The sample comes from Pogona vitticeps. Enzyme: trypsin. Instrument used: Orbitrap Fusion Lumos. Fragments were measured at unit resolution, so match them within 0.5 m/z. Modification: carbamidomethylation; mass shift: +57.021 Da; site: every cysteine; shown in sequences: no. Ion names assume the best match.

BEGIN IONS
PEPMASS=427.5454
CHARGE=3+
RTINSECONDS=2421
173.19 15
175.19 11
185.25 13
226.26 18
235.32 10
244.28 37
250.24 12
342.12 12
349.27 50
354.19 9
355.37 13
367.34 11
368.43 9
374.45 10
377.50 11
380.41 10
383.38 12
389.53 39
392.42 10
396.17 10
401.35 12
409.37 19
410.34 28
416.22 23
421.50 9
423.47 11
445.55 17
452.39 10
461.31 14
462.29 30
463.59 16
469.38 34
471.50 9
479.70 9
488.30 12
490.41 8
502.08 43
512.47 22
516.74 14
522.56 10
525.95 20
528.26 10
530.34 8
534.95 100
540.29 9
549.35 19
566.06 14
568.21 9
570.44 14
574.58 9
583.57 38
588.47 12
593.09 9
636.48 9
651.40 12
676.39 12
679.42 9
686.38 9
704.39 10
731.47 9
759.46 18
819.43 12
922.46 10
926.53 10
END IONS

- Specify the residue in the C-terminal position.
  Residue: arginine (R).

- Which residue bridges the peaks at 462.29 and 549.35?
  The gap equals 87.06 and corresponds to serine (S), which has a residue mass of 87.03.

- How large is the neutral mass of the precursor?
  Subtract 1.00728 from the m/z and multiply the result by 3: 1279.614 Da.

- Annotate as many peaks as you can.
  y9++ 534.95; y3+ 349.27; y10+++ 389.53; y10++ 583.57; y4+ 462.29; b7++ 410.34; y5+ 549.35; y8++ 461.31; b7+ 819.43; y7++ 383.38; y1+ 175.19; y6+ 636.48

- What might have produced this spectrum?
  DPFRESSLSSR (prob. 0.99)

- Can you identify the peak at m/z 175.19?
  m/z 175.19: y1+, the last residue (R), charge 1+.

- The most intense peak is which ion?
  Peak at m/z 534.95, assigned y9++: the last 9 residues (FRESSLSSR), charge 2+.

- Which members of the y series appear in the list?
  y1, y3, y4, y5, y6, y7, y8, y9 and y10.